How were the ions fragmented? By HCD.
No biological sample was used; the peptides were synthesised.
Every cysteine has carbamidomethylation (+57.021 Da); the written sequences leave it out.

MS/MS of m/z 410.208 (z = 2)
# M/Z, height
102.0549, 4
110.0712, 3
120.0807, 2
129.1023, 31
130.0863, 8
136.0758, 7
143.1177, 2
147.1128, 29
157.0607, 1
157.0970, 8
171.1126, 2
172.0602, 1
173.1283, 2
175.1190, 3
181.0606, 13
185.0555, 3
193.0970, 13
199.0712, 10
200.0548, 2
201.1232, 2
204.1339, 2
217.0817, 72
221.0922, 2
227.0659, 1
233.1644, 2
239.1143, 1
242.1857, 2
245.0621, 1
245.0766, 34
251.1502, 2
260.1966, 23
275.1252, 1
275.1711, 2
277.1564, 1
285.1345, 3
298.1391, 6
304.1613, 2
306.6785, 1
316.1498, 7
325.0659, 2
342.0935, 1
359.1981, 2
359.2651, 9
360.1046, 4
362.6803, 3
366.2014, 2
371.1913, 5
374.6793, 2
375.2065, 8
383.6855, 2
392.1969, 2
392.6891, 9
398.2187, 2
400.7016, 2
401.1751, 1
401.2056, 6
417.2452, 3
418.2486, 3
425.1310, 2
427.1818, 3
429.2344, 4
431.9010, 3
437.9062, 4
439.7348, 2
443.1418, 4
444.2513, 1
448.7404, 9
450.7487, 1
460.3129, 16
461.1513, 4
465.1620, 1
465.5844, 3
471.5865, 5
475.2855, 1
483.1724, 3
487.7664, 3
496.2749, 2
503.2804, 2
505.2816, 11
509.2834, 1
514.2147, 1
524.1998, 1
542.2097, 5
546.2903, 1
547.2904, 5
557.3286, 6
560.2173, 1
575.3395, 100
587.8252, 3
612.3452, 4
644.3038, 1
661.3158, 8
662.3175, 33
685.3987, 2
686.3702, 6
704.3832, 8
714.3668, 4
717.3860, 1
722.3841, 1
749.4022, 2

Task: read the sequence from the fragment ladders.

The precursor sits at m/z 410.208 with charge 2+, so the neutral mass is 818.401 Da.

y series, C-terminal residue first, counted from water plus a proton (19.018):
y1 147.1128: +128.0950 = K
y2 260.1966: +113.0838 = L/I
y3 359.2651: +99.0685 = V
y4 460.3129: +101.0478 = T
y5 575.3395: +115.0266 = D
y6 704.3832: +129.0437 = E
Gap between the last y ion and the whole peptide (MH+): 115.03 = D

b ions read from the N-terminal end; the starting point is a proton (1.007):
b2 245.0766: +244.0693 = a gap, perhaps D + E, or M(+15.99) + P
b3 360.1046: +115.0280 = D
b4 461.1513: +101.0467 = T
b5 560.2173: +99.0660 = V
MH+ minus water minus the last b ion: 241.18 = a gap, perhaps K + L/I

Calculated mass 818.402 Da; matched peptide DEDTVLK. The ladders do not distinguish L from I.

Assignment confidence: 0.99
Ion assignments: immonium E 102.0549, y1-H2O 129.1023, y1-NH3 130.0863, y1 147.1128, int(TV-CO) 173.1283, int(TV) 201.1232, a2 217.0817, b2-H2O 227.0659, y2-H2O 242.1857, b2 245.0766, y2 260.1966, int(DTV-H2O) 298.1391, int(DTV) 316.1498, b3-H2O 342.0935, y3 359.2651, b3 360.1046, precursor-H2O(2+) 401.2056, int(DTVL) 429.2344, b4-H2O 443.1418, y4 460.3129, b4 461.1513, b5-H2O 542.2097, y5-H2O 557.3286, b5 560.2173, y5 575.3395, y6-H2O 686.3702, y6 704.3832